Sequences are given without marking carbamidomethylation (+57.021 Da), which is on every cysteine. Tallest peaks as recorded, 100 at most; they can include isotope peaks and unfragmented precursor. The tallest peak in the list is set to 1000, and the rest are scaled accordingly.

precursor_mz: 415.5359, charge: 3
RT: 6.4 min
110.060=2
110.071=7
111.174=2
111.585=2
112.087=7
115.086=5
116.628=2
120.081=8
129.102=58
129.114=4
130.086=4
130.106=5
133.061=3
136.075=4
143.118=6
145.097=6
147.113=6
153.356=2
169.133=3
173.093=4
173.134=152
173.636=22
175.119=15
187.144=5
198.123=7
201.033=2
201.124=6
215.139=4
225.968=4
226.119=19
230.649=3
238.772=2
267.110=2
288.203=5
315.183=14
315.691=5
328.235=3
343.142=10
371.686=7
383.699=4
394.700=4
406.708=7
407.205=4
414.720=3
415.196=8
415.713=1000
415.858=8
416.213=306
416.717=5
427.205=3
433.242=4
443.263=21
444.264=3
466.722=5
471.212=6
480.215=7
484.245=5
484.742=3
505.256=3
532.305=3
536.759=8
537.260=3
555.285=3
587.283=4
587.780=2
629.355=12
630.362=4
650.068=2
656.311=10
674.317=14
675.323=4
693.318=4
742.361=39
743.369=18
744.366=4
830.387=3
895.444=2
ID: ATIEHEM[Oxidation]ELR
Probability correct: 90%
Modifications: oxidation on M7; Chemical formula: C51H85N15O19S; Monoisotopic mass: 1243.5867 Da; Backbone bonds with an ion: 7 of 9; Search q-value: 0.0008; Residues whose order the peaks leave open: E6-E8
Ion assignments: 110.071: imm. H, 112.087: imm. R-NH3, 129.114: imm. R, 145.097: a2+, 173.093: b2+, 175.119: y1+, 288.203: y2+, 471.212: y7-H2O++, 480.215: y7++, 536.759: y8++, 537.260: y8++ 13C, 555.285: y9-CH4SO++, 587.283: y9++, 587.780: y9++ 13C, 693.318: y5+, 830.387: y6+

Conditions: Sampled organism(s): Scophthalmus maximus. Experimental condition: material: liver lipid droplets; time: 48 hours post-injection; treatment: PBS injection (control). The protein sample was treated with trypsin for digestion. Instrument used: Q Exactive HF. Fragmentation used: HCD.